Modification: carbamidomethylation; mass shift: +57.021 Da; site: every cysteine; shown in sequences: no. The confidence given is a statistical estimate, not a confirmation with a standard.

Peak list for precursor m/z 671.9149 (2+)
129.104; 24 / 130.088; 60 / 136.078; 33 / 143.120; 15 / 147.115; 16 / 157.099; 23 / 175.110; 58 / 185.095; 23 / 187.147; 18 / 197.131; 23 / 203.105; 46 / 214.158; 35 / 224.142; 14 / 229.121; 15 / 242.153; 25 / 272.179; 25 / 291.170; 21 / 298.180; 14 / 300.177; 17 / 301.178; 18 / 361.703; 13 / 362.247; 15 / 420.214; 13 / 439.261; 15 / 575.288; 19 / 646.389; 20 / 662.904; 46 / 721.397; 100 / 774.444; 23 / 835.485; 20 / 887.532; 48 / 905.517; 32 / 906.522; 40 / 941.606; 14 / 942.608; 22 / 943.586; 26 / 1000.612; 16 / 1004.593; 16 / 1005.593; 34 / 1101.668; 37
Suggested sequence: QLTILQLLESGK, probability 90%
Mods: none
Molecular formula: C60H107N15O19
Calculated monoisotopic mass: 1341.7868 Da
Mass error: +21.2 ppm
Share of listed intensity explained: 38%
Cleavages seen: 8 of 11
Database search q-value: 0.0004
Protein match: HTH domain-containing protein (CKN69_05245, A0A7Z8CZH2)
Protein positions: 17-28
Protein's organism: Carnobacterium divergens
Precursor neutral mass: 1341.815 Da
Fragment ions: [(129.104, "y(1)-H2O+"), (130.088, "y(1)-NH3+"), (147.115, "y(1)+"), (214.158, "a(2)+"), (224.142, "b(2)-H2O+"), (242.153, "b(2)+"), (291.170, "y(3)+"), (420.214, "y(4)+"), (439.261, "b(4)-NH3+"), (646.389, "y(6)+"), (662.904, "parent-H2O++"), (774.444, "y(7)+"), (887.532, "y(8)+"), (1000.612, "y(9)+"), (1101.668, "y(10)+")]
Another precursor seems to contribute: TTLDLADYLVAIPFDSKK [z=3] - b(2)+ 203.105, y(3)+ 362.247, y(6)+ 721.397, y(8)+ 905.517, y(9)+ 1004.593

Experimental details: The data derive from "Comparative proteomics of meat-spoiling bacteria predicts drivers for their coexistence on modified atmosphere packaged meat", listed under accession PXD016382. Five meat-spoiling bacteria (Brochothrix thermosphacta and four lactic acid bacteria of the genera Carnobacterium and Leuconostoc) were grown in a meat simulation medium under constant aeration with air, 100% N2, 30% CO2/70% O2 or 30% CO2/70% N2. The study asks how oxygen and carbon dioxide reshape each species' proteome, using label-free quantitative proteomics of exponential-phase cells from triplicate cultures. Protein cleavage by trypsin. Instrument and fragmentation method: Q Exactive HF-X, HCD.